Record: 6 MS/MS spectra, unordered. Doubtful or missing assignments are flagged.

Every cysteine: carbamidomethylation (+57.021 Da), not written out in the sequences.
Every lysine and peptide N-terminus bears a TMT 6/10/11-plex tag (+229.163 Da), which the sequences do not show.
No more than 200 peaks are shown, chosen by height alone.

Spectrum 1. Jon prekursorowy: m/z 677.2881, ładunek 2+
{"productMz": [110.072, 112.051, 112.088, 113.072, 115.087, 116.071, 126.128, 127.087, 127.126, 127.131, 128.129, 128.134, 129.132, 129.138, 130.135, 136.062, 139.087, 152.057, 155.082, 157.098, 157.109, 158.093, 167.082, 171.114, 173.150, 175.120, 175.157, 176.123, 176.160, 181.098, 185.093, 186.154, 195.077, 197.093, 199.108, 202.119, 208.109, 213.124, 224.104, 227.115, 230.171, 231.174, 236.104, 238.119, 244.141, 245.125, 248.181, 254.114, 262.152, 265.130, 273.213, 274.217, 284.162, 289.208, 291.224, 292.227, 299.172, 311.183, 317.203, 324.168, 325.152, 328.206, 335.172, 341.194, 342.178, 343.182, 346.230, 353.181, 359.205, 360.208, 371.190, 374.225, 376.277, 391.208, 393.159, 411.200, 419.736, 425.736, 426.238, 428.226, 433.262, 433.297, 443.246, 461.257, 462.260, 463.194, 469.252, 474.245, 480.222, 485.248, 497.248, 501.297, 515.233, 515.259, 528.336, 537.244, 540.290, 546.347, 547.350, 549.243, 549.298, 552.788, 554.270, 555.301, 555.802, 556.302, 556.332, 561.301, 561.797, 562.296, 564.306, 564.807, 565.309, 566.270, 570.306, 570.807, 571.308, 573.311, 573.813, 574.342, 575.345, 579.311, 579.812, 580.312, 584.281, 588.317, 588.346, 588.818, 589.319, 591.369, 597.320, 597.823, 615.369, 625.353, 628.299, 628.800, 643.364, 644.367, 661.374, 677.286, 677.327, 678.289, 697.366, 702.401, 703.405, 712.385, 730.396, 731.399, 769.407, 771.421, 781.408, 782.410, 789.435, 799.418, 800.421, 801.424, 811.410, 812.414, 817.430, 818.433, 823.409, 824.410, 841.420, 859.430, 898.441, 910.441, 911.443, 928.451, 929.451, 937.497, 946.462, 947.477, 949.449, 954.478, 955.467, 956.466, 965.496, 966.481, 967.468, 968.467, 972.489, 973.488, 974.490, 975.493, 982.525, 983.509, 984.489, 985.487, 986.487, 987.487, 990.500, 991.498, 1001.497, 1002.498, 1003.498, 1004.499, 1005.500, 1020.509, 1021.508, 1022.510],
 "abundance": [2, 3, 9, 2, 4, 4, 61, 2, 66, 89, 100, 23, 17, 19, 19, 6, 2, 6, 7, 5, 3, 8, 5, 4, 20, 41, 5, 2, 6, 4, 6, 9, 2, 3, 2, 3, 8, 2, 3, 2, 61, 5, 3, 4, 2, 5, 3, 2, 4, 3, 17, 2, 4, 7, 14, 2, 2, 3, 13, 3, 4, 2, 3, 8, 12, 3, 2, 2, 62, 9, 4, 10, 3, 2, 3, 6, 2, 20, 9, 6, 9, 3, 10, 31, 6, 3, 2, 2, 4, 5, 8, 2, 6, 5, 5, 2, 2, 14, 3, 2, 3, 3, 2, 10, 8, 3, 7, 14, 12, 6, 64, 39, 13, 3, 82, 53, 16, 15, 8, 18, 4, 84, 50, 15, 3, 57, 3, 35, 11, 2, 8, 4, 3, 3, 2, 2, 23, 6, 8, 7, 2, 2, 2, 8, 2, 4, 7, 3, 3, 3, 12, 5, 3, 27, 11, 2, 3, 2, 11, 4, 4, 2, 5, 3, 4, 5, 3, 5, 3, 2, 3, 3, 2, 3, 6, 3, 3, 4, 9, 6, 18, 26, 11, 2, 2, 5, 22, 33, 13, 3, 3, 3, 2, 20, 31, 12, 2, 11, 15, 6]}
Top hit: SGSIS(ph)SS(ph)PSR
Confidence: medium, 70%
Next best: SGSISS(ph)S(ph)PSR (very low, 25%)
Precursor neutral mass: 1352.562 Da
Annotation (top candidate): y1 +R (175.12), y2 +S (262.15), y3 +P (359.21), b1 +S (317.20), b2 +G (374.23), b3 +S (461.26), b4 +I (574.34), y1-H2O (157.11), y1-NH3 (158.09), y2-H2O (244.14), y2-NH3 (245.13), y3-H2O (341.19), y3-NH3 (342.18), y4-H3PO4 (428.23), y5-H3PO4 (515.26), b3-H2O (443.25), b4-H2O (556.33), b5-H3PO4 (643.36), b6-H3PO4 (730.40), a1 (289.21), a2 (346.23), a3 (433.26), a4 (546.35), p-H3PO4^2+ (628.30), p^2+ (677.29), imm(R-NH3) (112.09), tag ion (230.17), reporter ion (126.13), reporter ion (127.13), reporter ion (127.13), reporter ion (128.13), reporter ion (128.13), reporter ion (129.13), reporter ion (129.14), reporter ion (130.14), y1 isotope (176.12), tag ion isotope (231.17), y3-NH3 isotope (343.18), y3 isotope (360.21), b3 isotope (462.26), a4 isotope (547.35), b4 isotope (575.35), p-H3PO4^2+ isotope (628.80), b5-H3PO4 isotope (644.37), b6-H3PO4 isotope (731.40)

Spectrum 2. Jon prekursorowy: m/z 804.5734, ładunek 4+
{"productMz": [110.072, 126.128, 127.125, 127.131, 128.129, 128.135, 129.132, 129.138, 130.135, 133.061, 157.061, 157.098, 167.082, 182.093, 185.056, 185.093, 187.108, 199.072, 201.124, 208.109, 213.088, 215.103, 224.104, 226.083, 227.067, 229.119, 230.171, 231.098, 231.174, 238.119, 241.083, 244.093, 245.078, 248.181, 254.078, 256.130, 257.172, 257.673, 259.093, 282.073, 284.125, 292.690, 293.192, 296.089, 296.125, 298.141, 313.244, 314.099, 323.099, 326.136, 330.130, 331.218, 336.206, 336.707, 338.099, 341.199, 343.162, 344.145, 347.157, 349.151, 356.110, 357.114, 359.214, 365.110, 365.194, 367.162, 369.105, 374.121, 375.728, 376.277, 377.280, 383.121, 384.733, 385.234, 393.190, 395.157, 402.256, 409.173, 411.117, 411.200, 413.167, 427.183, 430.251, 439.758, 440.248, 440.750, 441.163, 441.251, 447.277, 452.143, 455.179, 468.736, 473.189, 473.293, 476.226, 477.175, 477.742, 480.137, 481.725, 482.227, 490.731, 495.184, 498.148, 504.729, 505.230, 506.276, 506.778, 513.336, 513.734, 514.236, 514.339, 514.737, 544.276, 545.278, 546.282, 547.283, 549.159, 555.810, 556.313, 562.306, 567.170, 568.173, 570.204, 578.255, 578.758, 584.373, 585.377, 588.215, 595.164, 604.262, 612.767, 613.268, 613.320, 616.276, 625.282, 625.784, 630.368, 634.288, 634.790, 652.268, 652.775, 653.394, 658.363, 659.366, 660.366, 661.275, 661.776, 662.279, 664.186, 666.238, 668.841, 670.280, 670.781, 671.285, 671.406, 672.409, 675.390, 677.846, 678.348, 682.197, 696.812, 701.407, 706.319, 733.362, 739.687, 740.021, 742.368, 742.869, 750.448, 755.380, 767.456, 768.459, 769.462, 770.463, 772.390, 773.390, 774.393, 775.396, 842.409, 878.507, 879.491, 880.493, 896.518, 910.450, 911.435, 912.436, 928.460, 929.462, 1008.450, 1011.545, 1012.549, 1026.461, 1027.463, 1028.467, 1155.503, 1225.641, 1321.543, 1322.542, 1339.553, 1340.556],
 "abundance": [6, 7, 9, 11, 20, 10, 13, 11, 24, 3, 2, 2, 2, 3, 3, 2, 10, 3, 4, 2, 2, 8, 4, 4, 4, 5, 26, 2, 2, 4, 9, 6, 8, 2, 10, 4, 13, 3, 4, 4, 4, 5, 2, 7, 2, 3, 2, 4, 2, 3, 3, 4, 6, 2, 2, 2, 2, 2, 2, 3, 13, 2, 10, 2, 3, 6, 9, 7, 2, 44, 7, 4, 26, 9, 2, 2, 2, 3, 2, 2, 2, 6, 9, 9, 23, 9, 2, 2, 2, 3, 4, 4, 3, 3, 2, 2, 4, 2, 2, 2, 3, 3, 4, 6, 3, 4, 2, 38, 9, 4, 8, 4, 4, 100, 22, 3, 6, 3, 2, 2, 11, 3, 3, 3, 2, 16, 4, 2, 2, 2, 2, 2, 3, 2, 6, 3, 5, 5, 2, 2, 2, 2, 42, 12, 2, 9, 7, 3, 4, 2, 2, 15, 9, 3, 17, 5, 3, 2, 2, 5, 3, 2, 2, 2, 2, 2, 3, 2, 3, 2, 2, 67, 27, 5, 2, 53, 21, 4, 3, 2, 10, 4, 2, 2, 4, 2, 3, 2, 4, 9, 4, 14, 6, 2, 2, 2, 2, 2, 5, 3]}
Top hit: no confident match
Precursor neutral mass: 3214.264 Da

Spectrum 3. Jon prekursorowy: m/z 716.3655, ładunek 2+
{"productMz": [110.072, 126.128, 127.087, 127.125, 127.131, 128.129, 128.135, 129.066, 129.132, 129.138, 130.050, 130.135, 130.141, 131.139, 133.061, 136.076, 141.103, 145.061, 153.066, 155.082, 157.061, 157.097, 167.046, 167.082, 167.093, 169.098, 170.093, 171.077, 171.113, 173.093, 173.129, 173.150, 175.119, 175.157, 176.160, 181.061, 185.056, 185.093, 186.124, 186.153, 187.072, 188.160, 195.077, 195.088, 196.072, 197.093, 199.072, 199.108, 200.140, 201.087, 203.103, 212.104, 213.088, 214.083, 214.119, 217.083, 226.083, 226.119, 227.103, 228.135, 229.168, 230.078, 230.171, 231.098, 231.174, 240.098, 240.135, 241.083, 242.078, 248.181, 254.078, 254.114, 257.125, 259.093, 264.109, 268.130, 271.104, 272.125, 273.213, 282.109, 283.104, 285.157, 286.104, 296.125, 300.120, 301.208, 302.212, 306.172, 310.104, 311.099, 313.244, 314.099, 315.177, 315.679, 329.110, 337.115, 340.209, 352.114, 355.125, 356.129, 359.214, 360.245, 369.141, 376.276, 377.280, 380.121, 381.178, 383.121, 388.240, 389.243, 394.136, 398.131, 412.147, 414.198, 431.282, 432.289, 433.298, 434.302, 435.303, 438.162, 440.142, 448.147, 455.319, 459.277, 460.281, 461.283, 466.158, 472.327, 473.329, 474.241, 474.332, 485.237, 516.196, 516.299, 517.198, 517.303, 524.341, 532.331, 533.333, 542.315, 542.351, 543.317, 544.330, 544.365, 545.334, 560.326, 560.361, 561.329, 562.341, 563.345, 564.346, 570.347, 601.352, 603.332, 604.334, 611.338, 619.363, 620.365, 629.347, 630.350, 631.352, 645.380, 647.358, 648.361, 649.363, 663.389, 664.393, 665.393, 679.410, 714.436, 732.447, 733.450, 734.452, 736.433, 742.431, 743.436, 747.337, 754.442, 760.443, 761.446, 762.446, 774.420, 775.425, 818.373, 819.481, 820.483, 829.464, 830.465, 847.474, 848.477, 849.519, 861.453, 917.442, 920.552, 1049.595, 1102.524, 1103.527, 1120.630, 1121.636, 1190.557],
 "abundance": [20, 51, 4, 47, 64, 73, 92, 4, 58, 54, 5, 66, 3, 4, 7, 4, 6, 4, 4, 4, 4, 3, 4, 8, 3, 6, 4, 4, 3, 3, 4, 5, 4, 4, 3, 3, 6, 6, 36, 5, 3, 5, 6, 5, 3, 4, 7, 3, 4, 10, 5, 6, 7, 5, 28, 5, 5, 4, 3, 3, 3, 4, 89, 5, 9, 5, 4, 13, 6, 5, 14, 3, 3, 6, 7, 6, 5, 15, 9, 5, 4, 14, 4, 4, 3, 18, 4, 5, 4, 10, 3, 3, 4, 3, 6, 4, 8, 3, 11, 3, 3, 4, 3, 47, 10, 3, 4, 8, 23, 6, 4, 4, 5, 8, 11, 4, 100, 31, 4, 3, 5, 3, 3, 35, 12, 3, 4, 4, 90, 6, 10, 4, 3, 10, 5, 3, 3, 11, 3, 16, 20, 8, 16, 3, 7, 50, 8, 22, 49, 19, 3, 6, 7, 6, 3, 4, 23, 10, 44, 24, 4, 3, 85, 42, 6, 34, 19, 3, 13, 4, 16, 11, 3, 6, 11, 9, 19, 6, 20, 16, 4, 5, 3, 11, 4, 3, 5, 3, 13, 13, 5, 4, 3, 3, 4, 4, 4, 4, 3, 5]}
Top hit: SRSSNNT(ph)K
Confidence: low, 60%
Next best: SRSS(ph)NNTK (very low, 10%); SRS(ph)SNNTK (very low, 10%); S(ph)RSSNNTK (very low, 5%)
Precursor neutral mass: 1430.716 Da
Annotation (top candidate): y1 +K (376.28), b3 +SRS (560.33), b4 +S (647.36), y5-H3PO4 (774.42), y6-H3PO4 (861.45), b3-H2O (542.32), b4-H2O (629.35), b4-H2O^2+ (315.18), a3 (532.33), tag ion (230.17), reporter ion (126.13), reporter ion (127.13), reporter ion (127.13), reporter ion (128.13), reporter ion (128.14), reporter ion (129.13), reporter ion (129.14), reporter ion (130.14), reporter ion (130.14), reporter ion (131.14), tag ion isotope (231.17), b4-H2O^2+ isotope (315.68), y1 isotope (377.28), a3 isotope (533.33), b3-H2O isotope (543.32), b3 isotope (561.33), b4-H2O isotope (630.35), b4-H2O 2nd isotope (631.35), b4 isotope (648.36), b4 2nd isotope (649.36), y5-H3PO4 isotope (775.43)

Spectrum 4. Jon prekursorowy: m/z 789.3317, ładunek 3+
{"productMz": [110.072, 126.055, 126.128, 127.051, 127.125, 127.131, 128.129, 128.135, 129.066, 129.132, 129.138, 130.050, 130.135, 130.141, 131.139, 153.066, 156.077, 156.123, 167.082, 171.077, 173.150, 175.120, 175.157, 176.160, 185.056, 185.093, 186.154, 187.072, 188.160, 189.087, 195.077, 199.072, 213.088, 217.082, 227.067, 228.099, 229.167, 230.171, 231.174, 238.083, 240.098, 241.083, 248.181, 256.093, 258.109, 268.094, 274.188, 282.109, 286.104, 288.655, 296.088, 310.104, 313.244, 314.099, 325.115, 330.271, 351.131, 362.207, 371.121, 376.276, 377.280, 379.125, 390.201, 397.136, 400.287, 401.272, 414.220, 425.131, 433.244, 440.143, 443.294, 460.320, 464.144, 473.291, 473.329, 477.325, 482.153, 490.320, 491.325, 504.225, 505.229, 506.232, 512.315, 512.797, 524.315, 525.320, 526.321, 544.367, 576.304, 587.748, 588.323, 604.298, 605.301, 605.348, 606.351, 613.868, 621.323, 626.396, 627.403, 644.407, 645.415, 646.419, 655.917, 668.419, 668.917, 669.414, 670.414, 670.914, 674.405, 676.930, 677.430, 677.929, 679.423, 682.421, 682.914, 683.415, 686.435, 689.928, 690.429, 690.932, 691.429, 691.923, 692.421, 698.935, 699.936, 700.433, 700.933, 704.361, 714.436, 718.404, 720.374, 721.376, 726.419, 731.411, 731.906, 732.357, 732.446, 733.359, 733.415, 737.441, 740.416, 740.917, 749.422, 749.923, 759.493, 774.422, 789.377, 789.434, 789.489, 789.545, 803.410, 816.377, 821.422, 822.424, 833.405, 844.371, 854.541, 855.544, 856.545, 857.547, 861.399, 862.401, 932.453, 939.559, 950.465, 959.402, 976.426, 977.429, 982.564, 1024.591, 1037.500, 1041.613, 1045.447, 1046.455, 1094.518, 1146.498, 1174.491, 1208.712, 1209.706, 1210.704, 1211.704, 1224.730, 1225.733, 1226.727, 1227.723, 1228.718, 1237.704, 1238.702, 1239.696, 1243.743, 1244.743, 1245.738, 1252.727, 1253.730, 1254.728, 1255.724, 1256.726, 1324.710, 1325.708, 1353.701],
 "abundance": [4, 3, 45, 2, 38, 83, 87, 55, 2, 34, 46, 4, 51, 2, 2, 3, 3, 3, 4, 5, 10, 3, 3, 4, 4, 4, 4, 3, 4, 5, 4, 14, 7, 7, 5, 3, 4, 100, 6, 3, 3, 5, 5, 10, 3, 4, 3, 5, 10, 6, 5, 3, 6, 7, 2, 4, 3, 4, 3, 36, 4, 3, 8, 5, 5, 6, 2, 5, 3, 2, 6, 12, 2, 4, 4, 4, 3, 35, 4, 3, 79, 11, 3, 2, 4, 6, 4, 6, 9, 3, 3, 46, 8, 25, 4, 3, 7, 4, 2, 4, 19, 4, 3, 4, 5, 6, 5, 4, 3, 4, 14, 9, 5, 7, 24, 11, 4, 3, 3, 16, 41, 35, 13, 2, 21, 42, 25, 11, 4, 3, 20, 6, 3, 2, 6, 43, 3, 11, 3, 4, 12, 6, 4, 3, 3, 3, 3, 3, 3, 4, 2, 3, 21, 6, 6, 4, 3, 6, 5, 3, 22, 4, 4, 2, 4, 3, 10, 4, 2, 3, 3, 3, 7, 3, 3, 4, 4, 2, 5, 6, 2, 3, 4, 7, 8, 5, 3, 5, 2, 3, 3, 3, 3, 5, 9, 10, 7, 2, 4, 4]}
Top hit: CDVQEDS(ph)EGSETDDNK
Confidence: fairly high, 90%
Next best: CDVQEDSEGS(ph)ETDDNK (very low, 10%)
Chemical formula: C84[13C]8H147N22[15N]2O44PS
Precursor neutral mass: 2364.973 Da
Residues the ladder does not order: S7-E8
Annotation (top candidate): y1 +K (376.28), y2 +N (490.32), y3 +D (605.35), y4 +D (720.37), y5 +T (821.42), y6 +E (950.47), y7 +S (1037.50), y8 +G (1094.52), b1 +C (390.20), b2 +D (505.23), b3 +V (604.30), b4 +Q (732.36), b5 +E (861.40), b6 +D (976.43), y2-NH3 (473.29), y3-NH3 (588.32), y5-H2O (803.41), y6-H2O (932.45), b5-NH3 (844.37), b6-NH3 (959.40), b7-H3PO4 (1045.45), b8-H3PO4 (1174.49), a1 (362.21), a3 (576.30), a4 (704.36), a5 (833.41), tag ion (230.17), reporter ion (126.13), reporter ion (127.13), reporter ion (127.13), reporter ion (128.13), reporter ion (128.14), reporter ion (129.13), reporter ion (129.14), reporter ion (130.14), reporter ion (130.14), reporter ion (131.14), tag ion isotope (231.17), y1 isotope (377.28), y2 isotope (491.33), b2 isotope (506.23), b3 isotope (605.30), y3 isotope (606.35), y4 isotope (721.38), b4 isotope (733.36), y5 isotope (822.42), b5 isotope (862.40), b6 isotope (977.43), b7-H3PO4 isotope (1046.46)

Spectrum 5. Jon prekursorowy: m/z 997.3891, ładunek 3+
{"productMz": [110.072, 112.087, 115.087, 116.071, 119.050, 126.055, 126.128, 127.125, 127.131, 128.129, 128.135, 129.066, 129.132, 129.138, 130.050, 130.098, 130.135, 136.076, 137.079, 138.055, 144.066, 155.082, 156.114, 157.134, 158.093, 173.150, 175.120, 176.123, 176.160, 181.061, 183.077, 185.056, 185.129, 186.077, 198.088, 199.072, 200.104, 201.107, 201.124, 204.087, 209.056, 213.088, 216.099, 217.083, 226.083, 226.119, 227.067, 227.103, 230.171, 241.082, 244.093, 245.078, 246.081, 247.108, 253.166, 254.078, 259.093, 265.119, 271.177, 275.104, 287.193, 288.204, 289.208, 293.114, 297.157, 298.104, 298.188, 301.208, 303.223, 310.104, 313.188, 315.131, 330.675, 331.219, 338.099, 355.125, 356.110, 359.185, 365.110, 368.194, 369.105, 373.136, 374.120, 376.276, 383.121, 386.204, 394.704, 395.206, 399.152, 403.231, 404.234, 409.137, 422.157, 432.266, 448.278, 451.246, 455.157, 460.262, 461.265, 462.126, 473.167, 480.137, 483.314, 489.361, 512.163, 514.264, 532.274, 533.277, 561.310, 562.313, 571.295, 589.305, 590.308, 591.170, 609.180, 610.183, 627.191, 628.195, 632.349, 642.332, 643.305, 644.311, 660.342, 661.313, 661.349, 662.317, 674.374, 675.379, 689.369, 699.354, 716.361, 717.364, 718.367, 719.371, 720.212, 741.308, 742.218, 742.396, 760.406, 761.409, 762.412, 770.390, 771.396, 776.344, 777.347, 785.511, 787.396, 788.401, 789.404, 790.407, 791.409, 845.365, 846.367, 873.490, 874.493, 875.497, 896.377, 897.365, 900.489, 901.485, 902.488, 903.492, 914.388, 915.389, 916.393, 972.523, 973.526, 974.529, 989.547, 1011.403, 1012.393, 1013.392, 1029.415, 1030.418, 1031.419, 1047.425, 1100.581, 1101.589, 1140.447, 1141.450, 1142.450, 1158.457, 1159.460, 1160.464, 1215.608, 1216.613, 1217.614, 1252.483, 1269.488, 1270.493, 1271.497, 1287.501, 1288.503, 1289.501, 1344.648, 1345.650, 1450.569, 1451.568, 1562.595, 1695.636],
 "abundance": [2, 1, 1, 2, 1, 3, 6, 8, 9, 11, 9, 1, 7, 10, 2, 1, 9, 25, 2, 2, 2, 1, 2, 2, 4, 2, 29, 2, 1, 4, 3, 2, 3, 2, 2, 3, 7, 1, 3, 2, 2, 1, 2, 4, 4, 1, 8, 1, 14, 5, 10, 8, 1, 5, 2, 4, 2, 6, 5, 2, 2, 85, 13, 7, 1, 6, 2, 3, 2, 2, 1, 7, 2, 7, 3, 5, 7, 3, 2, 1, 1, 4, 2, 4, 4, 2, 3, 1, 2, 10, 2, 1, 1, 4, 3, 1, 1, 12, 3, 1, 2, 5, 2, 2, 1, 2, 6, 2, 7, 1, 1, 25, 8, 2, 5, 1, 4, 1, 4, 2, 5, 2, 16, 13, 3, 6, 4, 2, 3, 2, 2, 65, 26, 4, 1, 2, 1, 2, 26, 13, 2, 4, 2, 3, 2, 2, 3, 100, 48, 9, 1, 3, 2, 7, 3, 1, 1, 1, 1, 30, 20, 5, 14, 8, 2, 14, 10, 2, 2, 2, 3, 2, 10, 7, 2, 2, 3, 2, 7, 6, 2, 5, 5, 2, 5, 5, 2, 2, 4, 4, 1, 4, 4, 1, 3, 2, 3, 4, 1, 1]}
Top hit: TEEAGALAQDEY(ph)EEDSS(ph)DEEDIR
Confidence: low, 40%
Next best: TEEAGALAQDEYEEDS(ph)S(ph)DEEDIR (very low, 30%); TEEAGALAQDEY(ph)EEDS(ph)SDEEDIR (very low, 25%)
Precursor neutral mass: 2989.145 Da
Annotation (top candidate): y1 +R (175.12), y2 +I (288.20), y3 +D (403.23), y4 +E (532.27), y5 +E (661.31), y6 +D (776.34), b1 +T (331.22), b2 +E (460.26), b3 +E (589.31), b4 +A (660.34), b5 +G (717.36), b6 +A (788.40), b7 +L (901.49), b8 +A (972.52), b9 +Q (1100.58), b10 +D (1215.61), b11 +E (1344.65), y1-NH3 (158.09), y2-NH3 (271.18), y3-NH3 (386.20), y4-H2O (514.26), y5-H2O (643.31), y7-H3PO4 (845.37), y9-H3PO4 (1047.43), b3-H2O (571.30), b4-H2O (642.33), b5-H2O (699.35), b6-H2O (770.39), a1 (303.22), a2 (432.27), a3 (561.31), a4 (632.35), a5 (689.37), a6 (760.41), a7 (873.49), internal-AG (129.07), internal-AL-CO (157.13), internal-AL (185.13), internal-AQ (200.10), internal-QD-CO (216.10), internal-DE-CO (217.08), internal-DE-H2O (227.07), internal-EE-H2O (241.08), internal-QD (244.09), internal-DE (245.08), internal-EE (259.09), internal-LAQ (313.19), internal-AQD (315.13), internal-QDE-H2O (355.13), internal-EED-H2O (356.11), internal-QDE (373.14), internal-EED (374.12), imm(R-NH3) (112.09), imm(Y) (136.08), tag ion (230.17), reporter ion (126.13), reporter ion (127.13), reporter ion (127.13), reporter ion (128.13), reporter ion (128.14), reporter ion (129.13), reporter ion (129.14), reporter ion (130.14), imm(Y) isotope (137.08), y1 isotope (176.12), internal-AQ isotope (201.11), internal-DE isotope (246.08), y2 isotope (289.21), y3 isotope (404.23), b2 isotope (461.27), y4 isotope (533.28), a3 isotope (562.31), b3 isotope (590.31), y5-H2O isotope (644.31), b4 isotope (661.35), y5 isotope (662.32), b5 isotope (718.37), b5 2nd isotope (719.37), a6 isotope (761.41), a6 2nd isotope (762.41), b6-H2O isotope (771.40), y6 isotope (777.35), b6 isotope (789.40), b6 2nd isotope (790.41), b6 3rd isotope (791.41), y7-H3PO4 isotope (846.37), a7 isotope (874.49), a7 2nd isotope (875.50), b7 isotope (902.49), b7 2nd isotope (903.49), b8 isotope (973.53), b8 2nd isotope (974.53), b9 isotope (1101.59), b10 isotope (1216.61), b10 2nd isotope (1217.61), b11 isotope (1345.65)

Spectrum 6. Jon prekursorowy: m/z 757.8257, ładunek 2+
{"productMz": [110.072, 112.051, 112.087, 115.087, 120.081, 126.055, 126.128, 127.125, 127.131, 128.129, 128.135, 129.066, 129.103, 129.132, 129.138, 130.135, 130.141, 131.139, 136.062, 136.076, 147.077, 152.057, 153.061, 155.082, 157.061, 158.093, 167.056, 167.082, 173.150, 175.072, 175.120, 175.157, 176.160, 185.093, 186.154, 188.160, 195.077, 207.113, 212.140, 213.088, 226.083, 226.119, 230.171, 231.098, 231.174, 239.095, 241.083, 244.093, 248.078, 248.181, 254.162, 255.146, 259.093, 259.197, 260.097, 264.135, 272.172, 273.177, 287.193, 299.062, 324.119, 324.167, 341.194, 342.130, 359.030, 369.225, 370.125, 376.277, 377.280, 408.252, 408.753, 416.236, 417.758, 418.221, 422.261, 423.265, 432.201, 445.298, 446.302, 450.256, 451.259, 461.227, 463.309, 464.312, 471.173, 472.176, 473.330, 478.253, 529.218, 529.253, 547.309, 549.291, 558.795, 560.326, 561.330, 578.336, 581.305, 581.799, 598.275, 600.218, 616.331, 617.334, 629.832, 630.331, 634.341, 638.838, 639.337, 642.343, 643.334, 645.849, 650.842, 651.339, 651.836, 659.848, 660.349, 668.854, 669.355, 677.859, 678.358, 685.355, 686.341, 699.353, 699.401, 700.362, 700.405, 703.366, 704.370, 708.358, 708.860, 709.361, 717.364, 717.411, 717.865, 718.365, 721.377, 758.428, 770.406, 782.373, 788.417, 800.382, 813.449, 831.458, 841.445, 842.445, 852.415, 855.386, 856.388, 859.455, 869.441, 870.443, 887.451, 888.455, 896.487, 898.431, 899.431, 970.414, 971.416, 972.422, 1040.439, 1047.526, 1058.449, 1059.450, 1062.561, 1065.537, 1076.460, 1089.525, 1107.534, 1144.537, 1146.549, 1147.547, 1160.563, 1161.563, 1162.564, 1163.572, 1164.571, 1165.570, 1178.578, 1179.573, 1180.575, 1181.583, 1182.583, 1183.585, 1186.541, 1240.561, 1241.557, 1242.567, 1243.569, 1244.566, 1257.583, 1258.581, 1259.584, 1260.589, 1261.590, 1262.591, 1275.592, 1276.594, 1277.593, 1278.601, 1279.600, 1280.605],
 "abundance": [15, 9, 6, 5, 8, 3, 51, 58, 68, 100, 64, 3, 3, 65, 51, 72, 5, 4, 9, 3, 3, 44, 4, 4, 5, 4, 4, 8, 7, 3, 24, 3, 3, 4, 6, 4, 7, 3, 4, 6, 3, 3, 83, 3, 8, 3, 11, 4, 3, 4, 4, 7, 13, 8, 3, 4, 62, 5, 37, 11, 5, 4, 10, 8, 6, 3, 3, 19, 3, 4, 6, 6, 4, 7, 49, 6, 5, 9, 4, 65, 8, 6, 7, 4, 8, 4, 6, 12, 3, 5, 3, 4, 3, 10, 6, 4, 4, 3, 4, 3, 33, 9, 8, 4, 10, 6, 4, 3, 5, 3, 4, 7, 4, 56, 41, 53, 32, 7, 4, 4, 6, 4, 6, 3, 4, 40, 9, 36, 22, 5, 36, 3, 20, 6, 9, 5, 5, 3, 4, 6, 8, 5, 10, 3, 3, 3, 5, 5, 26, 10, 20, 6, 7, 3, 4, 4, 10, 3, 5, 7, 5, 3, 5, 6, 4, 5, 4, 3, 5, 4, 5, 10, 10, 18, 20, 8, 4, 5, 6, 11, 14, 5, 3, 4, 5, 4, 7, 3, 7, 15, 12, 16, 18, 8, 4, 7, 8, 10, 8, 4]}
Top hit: GYPS(ph)PGAHS(ph)PR
Confidence: high, 99%
Next best: none in contention
Chemical formula: C57[13C]4H94N17[15N]O23P2
Precursor neutral mass: 1513.637 Da
Residues the ladder does not order: S4-H8
Annotation: y1 +R (175.12), y2 +P (272.17), b1 +G (287.19), b2 +Y (450.26), b3 +P (547.31), b8 (1076.46), y1-NH3 (158.09), y2-H2O (254.16), y2-NH3 (255.15), y3-H3PO4 (341.19), y4-H3PO4 (478.25), y5-H3PO4 (549.29), y7-H3PO4 (703.37), b4-H3PO4 (616.33), b6-H3PO4 (770.41), b7-H3PO4 (841.45), b8-H2O (1058.45), a1 (259.20), a2 (422.26), internal-PGA (226.12), imm(H) (110.07), imm(R-NH3) (112.09), imm(Y) (136.08), tag ion (230.17), reporter ion (126.13), reporter ion (127.13), reporter ion (127.13), reporter ion (128.13), reporter ion (128.14), reporter ion (129.13), reporter ion (129.14), reporter ion (130.14), reporter ion (130.14), reporter ion (131.14), tag ion isotope (231.17), y2 isotope (273.18), a2 isotope (423.27), b2 isotope (451.26), b4-H3PO4 isotope (617.33), y7-H3PO4 isotope (704.37), b7-H3PO4 isotope (842.45), b8-H2O isotope (1059.45)

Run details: Source organism: Mus musculus.